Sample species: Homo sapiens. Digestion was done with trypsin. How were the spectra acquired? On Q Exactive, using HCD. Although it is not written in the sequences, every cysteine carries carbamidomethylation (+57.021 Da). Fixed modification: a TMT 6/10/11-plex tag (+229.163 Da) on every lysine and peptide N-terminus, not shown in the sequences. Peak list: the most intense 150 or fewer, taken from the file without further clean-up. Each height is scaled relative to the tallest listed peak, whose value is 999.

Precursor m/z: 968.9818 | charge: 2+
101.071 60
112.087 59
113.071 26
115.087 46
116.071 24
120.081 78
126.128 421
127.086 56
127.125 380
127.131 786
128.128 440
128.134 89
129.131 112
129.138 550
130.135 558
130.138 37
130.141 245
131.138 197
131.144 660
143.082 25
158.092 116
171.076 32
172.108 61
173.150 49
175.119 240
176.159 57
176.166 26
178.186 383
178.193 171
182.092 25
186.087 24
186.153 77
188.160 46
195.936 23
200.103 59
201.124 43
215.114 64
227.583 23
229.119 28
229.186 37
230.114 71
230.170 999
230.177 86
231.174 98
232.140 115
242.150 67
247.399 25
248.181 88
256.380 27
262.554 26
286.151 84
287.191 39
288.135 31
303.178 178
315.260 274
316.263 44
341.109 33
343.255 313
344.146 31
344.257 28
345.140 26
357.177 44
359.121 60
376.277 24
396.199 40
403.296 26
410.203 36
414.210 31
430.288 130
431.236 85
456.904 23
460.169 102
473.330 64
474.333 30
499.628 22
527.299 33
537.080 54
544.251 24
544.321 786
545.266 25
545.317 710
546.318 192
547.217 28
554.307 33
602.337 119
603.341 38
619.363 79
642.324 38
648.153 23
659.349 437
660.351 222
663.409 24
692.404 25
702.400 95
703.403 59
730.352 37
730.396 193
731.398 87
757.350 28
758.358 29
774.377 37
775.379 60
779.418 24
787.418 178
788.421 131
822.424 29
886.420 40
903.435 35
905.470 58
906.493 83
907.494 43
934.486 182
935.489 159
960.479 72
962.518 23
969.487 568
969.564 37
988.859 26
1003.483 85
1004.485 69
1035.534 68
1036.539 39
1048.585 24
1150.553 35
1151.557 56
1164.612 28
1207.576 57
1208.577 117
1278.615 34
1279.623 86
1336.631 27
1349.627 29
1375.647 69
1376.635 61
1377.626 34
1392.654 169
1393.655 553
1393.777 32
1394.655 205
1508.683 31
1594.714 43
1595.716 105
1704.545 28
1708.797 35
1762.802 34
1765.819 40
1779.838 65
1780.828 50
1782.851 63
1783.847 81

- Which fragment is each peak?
  230.170 intact tag, 544.321 y5, 127.131 reporter, 545.317 b3, 131.144 reporter, 130.135 reporter, 1393.655 b11, 129.138 reporter, 128.128 reporter, 659.349 y6, 126.128 reporter, 127.125 reporter, 343.255 b1, 315.260 a1, 130.141 reporter, 175.119 y1, 660.351 y6 iso1, 1394.655 b11 iso1, 131.138 reporter, 730.396 b5, 546.318 b3 iso1, 934.486 b7, 303.178 y3, 787.418 b6, 1392.654 y13, 935.489 b7 iso1, 788.421 b6 iso1, 430.288 b2, 602.337 b4, 158.092 y1-NH3, 232.140 y2, 129.131 reporter, 460.169 internal-TQDD, 231.174 intact tag iso1, 702.400 a5, 128.134 reporter, 731.398 b5 iso1, 431.236 y4, 1003.483 y9, 286.151 y3-NH3, 906.493 a7, 120.081 immonium F, 960.479 precursor-NH3²⁺, 230.114 internal-TQ, 1375.647 b11-H2O, 1004.485 y9 iso1, 1035.534 b8, 242.150 internal-IQ, 215.114 y2-NH3, 172.108 internal-QA-CO, 101.071 immonium Q, 359.121 internal-QDD, 703.403 a5 iso1, 112.087 immonium R-NH3, 200.103 internal-QA, 1207.576 y11, 357.177 internal-DIQ, 316.263 a1 iso1, 1594.714 y15, 201.124 internal-DI-CO, 907.494 a7 iso1, 1036.539 b8 iso1, 642.324 y6-NH3, 603.341 b4 iso1, 774.377 y7, 130.138 reporter, 1150.553 y10, 1278.615 b10, 527.299 b3-H2O, 344.146 internal-DDI, 414.210 y4-NH3, 344.257 b1 iso1, 757.350 y7-NH3, 229.119 internal-DI, 345.140 internal-TQD, 186.087 internal-GQ

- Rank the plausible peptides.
  LSDGQGFTQDDIQAGR - 0.99